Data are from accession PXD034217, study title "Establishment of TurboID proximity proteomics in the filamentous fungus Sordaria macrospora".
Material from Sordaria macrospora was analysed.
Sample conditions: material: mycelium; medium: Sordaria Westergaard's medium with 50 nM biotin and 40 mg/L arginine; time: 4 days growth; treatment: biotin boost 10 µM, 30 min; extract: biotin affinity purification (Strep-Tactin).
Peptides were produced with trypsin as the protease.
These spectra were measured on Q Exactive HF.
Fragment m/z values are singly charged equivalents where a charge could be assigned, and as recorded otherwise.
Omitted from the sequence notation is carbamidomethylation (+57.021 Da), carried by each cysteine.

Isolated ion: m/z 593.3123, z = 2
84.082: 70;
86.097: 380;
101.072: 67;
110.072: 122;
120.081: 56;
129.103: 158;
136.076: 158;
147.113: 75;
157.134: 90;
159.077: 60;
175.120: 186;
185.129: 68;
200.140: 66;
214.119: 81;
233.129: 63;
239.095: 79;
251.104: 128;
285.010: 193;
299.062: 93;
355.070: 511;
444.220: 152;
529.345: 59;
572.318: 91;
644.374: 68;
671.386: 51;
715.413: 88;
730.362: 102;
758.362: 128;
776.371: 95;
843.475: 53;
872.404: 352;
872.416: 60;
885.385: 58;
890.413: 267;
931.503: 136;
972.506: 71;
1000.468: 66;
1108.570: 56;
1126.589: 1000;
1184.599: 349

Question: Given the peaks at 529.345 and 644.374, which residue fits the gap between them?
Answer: Between the peaks lies a gap of 115.029, matching aspartate (D), for which the residue mass is 115.027.

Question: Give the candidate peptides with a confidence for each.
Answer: VNEQADIIQR
Est. probability: 99%

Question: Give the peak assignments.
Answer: 86.10: L/I immonium | 175.12: y(1) | 715.41: y(6) | 214.12: b(2) | 972.51: y(8) | 644.37: y(5) | 101.07: Q immonium | 529.35: y(4) | 843.48: y(7)